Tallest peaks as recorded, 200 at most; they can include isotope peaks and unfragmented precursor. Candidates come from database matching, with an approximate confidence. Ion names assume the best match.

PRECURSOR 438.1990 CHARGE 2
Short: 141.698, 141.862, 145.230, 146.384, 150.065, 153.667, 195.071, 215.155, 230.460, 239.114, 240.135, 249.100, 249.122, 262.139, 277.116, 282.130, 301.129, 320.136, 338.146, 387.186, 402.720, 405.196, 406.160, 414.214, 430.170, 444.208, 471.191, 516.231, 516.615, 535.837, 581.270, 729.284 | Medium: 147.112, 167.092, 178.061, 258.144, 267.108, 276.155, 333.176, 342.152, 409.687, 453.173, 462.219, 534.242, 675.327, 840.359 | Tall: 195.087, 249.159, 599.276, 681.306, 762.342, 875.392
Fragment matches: y1 = 147.112 | a2 = 167.092 | b2 = 195.087 | y2-18 = 258.144 | y2 = 276.155 | b3 = 342.152 | y3-18 = 387.186 | y3 = 405.196 | internal FEE = 406.160 | y6^2 = 409.687 | y4-18 = 516.231 | y4 = 534.242 | y5 = 681.306 | b6 = 729.284 | precursor = 875.392
Plausible peptides: {"GHFEEEK": "99%"}
Mods: none; Molecular formula: C38H54N10O14; Monoisotopic mass: 874.3821 Da; Error: +1.5 ppm; Share of listed intensity explained: 42%; Bond coverage: 6 of 6; Protein: Nuclear mitotic apparatus protein 1 (NUMA1, Q14980); Observed mass: 874.383 Da; Order taken from the database: none

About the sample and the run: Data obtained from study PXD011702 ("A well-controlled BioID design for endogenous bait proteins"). Derived from Homo sapiens. Sample conditions: strain: HCT116; material: cells; treatment: doxorubicin and biotin; dose: doxorubicin 1 µM; biotin 50 µM; time: 24 h; medium: McCoy's 5A with dialyzed FBS; extract: streptavidin enrichment of biotinylated proteins. The digestion used trypsin. The peptides were measured on Q Exactive. Multiply charged fragments may be listed at their singly charged m/z, since the data were charge-deconvoluted.